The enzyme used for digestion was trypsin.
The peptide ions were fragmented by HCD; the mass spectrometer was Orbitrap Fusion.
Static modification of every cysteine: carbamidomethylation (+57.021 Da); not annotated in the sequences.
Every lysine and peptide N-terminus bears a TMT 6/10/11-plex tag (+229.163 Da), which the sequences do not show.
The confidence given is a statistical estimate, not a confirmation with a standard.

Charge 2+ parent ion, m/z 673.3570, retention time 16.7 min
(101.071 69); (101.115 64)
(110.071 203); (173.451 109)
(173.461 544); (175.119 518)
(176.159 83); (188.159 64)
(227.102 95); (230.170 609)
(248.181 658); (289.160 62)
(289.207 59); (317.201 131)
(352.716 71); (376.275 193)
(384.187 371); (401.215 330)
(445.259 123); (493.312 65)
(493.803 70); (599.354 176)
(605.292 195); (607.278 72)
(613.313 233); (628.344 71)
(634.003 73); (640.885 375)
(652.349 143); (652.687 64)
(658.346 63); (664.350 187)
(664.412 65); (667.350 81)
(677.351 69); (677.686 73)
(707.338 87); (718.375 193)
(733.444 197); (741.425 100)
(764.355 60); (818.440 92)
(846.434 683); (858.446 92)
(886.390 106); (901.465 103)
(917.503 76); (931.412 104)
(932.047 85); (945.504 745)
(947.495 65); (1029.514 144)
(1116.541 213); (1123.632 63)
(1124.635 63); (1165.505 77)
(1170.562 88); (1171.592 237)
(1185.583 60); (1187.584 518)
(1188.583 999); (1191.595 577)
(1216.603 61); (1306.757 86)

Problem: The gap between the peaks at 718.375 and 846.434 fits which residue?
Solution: For a gap of 128.059, the match is glutamine (Q), with residue mass 128.059.

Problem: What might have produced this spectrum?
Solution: SQCLQVPER, 99%

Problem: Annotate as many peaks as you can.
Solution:
m/z 175.119: y1
m/z 401.215: y3
m/z 628.344: y5
m/z 741.425: y6
m/z 901.465: y7
m/z 1029.514: y8
m/z 317.201: b1
m/z 445.259: b2
m/z 605.292: b3
m/z 718.375: b4
m/z 846.434: b5
m/z 945.504: b6
m/z 1171.592: b8
m/z 384.187: y3-NH3
m/z 289.207: a1
m/z 818.440: a5
m/z 917.503: a6
m/z 664.350: prec-H2O++
m/z 101.071: Q immonium
m/z 230.170: cleaved tag